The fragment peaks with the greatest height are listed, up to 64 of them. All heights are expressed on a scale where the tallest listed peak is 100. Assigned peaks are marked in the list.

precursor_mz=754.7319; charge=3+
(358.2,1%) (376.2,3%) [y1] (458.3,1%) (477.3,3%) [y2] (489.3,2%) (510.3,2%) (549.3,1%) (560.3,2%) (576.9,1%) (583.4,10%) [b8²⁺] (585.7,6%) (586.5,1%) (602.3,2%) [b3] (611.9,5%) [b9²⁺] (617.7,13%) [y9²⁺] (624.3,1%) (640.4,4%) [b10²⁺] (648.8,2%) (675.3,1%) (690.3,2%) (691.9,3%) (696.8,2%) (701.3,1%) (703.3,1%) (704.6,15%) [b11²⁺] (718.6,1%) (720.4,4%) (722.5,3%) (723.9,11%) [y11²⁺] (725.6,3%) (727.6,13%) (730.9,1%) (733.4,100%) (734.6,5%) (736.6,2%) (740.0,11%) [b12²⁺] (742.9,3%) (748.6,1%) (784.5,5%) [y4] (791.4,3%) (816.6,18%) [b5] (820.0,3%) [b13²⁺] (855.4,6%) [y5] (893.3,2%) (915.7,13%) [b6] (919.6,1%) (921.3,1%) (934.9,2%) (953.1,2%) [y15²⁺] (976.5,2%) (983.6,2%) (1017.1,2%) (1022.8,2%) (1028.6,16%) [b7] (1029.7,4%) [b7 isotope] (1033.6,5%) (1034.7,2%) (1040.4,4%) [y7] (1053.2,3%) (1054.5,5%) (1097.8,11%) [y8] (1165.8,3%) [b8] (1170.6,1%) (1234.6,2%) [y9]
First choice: [TMT6plex]-QMIVDVIHGGQAC[Carbamidomethyl]M[Oxidation]TK[TMT6plex]
Confidence: secure, 99%
Mods: a TMT 6/10/11-plex tag on the N-terminus, carbamidomethylation on C13, oxidation on M14 and a TMT 6/10/11-plex tag on K16
Formula: C90[13C]8H166N24[15N]2O28S3
Theoretical neutral mass: 2261.1736 Da
Explained intensity: 45%
Bonds covered: 13 of 15
Protein: 40S ribosomal protein S24 (PAPYR_10156, A0ABQ8UAR0)
Species: Paratrimastix pyriformis
Neutral mass: 2261.174 Da

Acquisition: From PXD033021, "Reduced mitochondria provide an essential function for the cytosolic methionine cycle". Organism: Paratrimastix pyriformis. Experimental condition: material: cells; tmt channels: differential centrifugation subcellular fractions (LOPIT). Proteolysis was carried out with trypsin. Spectra were acquired by CID fragmentation; the instrument was Orbitrap Fusion. Fragment tolerance: 0.5 m/z.